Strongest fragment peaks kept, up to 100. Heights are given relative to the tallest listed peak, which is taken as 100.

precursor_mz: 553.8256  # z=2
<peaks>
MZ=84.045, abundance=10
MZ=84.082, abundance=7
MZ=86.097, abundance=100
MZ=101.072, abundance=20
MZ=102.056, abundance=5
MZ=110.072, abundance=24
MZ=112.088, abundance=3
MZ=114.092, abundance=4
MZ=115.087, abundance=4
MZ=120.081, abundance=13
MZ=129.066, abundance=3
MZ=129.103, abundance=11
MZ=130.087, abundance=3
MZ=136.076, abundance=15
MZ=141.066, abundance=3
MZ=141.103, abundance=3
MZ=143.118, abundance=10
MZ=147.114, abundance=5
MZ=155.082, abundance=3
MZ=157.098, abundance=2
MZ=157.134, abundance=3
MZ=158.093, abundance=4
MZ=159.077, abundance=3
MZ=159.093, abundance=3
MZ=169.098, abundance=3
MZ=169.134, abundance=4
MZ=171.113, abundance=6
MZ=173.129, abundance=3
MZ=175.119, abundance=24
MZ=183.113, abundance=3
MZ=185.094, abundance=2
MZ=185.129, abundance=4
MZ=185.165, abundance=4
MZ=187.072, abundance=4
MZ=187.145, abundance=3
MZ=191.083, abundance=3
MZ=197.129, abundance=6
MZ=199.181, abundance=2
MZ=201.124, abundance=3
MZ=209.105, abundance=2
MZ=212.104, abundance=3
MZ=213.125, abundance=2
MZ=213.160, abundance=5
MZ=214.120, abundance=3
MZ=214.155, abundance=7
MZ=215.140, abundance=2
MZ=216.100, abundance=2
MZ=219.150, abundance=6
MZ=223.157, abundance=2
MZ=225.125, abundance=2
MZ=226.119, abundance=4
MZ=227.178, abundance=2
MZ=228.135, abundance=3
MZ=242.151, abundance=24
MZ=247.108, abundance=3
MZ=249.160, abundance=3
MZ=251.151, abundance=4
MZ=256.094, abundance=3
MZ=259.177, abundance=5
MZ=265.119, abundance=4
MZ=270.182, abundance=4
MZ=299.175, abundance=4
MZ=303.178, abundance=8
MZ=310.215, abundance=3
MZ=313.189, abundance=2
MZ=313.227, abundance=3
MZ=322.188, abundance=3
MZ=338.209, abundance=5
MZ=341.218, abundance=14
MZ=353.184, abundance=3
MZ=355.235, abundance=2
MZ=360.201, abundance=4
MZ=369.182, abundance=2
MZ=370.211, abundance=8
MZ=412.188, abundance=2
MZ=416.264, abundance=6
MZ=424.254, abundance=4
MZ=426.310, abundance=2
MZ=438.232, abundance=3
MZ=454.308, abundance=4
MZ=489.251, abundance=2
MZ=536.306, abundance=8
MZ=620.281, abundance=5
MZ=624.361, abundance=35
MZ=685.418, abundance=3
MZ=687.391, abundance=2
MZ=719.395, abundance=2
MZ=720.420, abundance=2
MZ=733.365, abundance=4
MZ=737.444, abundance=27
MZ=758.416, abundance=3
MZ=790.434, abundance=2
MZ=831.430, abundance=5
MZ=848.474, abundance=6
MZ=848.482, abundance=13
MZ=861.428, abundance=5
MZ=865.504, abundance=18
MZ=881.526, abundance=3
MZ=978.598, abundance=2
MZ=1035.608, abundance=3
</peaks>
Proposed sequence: AGIQIAHLQR (0.99)
Chemical formula: C48H83N17O13; Error: +0.9 ppm; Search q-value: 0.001; Protein match: Chaperone protein ClpB (clpB, A0ABY3Z426); Location: 782-791; Termini: one end was not made by the enzyme; Order taken from the database: A6-H7
Assigned peaks: 175.119 -> y_1 | 303.178 -> y_2 | 416.264 -> y_3 | 624.361 -> y_5 | 737.444 -> y_6 | 865.504 -> y_7 | 1035.608 -> y_9 | 129.066 -> b_2 | 242.151 -> b_3 | 370.211 -> b_4 | 158.093 -> y_1-NH3 | 720.420 -> y_6-NH3 | 848.474 -> y_7-NH3 | 353.184 -> b_4-NH3 | 101.072 -> a_2 | 214.155 -> a_3 | 143.118 -> internal GI-CO | 157.134 -> internal IA-CO | 171.113 -> internal GI | 185.129 -> internal IA | 209.105 -> internal AH | 223.157 -> internal HL-CO | 251.151 -> internal HL | 299.175 -> internal GIQ | 313.189 -> internal QIA | 322.188 -> internal IAH | 355.235 -> internal IQI | 84.045 -> imm. Q-NH3 | 86.097 -> imm. L/I | 110.072 -> imm. H | 112.088 -> imm. R-NH3

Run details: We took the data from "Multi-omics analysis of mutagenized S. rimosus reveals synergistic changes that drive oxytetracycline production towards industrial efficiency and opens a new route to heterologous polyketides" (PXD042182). The sample was taken from Streptomyces rimosus subsp. rimosus. Sample conditions: material: cells. The sample was digested using trypsin. The instrument in this experiment was Q Exactive HF. Fragment m/z values are singly charged equivalents where a charge could be assigned, and as recorded otherwise.